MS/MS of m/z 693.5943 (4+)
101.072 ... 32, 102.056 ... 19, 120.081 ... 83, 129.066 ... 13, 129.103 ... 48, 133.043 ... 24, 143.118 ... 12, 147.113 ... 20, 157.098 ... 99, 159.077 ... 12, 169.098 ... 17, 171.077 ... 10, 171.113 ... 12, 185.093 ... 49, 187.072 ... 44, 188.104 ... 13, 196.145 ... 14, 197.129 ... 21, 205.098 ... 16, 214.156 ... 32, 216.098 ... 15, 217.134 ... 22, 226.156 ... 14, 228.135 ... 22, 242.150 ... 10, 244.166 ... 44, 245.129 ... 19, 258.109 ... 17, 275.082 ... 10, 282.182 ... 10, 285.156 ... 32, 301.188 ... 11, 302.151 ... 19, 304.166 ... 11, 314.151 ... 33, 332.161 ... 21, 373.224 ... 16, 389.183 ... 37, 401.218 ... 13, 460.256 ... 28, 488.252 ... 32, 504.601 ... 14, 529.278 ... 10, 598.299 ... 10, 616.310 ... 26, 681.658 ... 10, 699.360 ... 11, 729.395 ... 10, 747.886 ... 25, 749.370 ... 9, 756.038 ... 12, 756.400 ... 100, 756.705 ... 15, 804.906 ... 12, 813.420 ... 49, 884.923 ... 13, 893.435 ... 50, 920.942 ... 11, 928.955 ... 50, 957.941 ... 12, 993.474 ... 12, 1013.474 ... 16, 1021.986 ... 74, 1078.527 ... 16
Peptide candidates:
1) SPFGVQIGEAC[Carbamidomethyl]NPNAC[Carbamidomethyl]RASGRGLQPK [0.98]
Mods: carbamidomethylation on C11 and carbamidomethylation on C16
Elemental formula: C115H187N39O37S2
Calculated mass: 2770.3392 Da
Mass error: +3.2 ppm
Intensity explained: 88%
Bonds covered: 13 of 25
Source protein: Filamin-B (Flnb, Q80X90)
Position in protein: 440-465
Peak identities:
mz,ion
101.07,immonium Q
102.06,immonium E
120.08,immonium F
129.10,y1-H2O
133.04,immonium C(cam)
143.12,IG-CO internal
147.11,y1
157.10,a2
159.08,AS internal
171.11,IG internal
185.09,b2
187.07,GE internal
205.10,FG internal
214.16,QI-CO internal
216.10,ASG internal
217.13,PF-CO internal
226.16,y2-H2O
228.14,VQ internal
242.15,QI internal
244.17,y2
245.13,PF internal
258.11,GEA internal
275.08,C[Carbamidomethyl]N internal
285.16,GVQ internal
302.15,PFG internal
304.17,a3
314.15,b3-H2O
332.16,b3
389.18,b4
401.22,PFGV internal
460.26,a5
488.25,b5
504.60,y14+++
529.28,PFGVQ internal
598.30,b6-H2O
616.31,b6
681.66,y19+++
699.36,y13-NH3++
729.40,b7
747.89,y14-NH3++
756.40,y14++
804.91,y15-NH3++
813.42,y15++
884.92,y16-NH3++
893.44,y16++
928.96,y17++
993.47,y18++
1013.47,y19-NH3++
1021.99,y19++
1078.53,y20++

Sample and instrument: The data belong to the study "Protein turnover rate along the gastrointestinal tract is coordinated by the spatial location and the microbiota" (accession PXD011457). Sampled organism(s): Mus musculus. Enzymatic digestion was performed using trypsin. Fragmentation | HCD.